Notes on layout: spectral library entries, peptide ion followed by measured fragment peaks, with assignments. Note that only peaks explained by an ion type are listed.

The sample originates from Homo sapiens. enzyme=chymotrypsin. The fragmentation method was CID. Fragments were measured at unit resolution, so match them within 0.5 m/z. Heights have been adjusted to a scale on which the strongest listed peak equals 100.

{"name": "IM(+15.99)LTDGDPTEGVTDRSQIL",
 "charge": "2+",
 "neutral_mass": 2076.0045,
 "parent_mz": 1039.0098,
 "mz": [374.28, 572.30, 590.31, 616.38, 731.45, 744.36, 762.36, 832.50, 833.50, 852.49, 909.28, 916.92, 971.61, 973.70, 988.59, 989.58, 1071.41, 1089.56, 1090.40, 1117.54, 1227.58, 1245.60, 1315.69, 1316.69, 1461.72, 1487.70, 1488.71, 1584.76, 1585.82, 1586.79, 1602.78, 1704.86],
 "intensity": [5, 5, 9, 7, 8, 13, 31, 34, 14, 5, 14, 14, 5, 100, 22, 14, 9, 13, 7, 6, 5, 13, 47, 42, 5, 15, 12, 6, 19, 5, 10, 7],
 "ion": ["b3", "b5-H2O", "b5", "y5", "y6", "b7-H2O", "b7", "y7", "y7+i", "y16^2", "y17^2", "b17^2", "y9-NH3", "b18^2 or y18-H2O^2", "y9", "y9+i", "b10-H2O", "b10", "b10+i", "y10", "b12-H2O", "b12", "y12", "y12+i", "b14", "y14", "y14+i", "y15-H2O", "y15-NH3", "y15-NH3+i", "y15", "b16"]}
Probability correct: 99%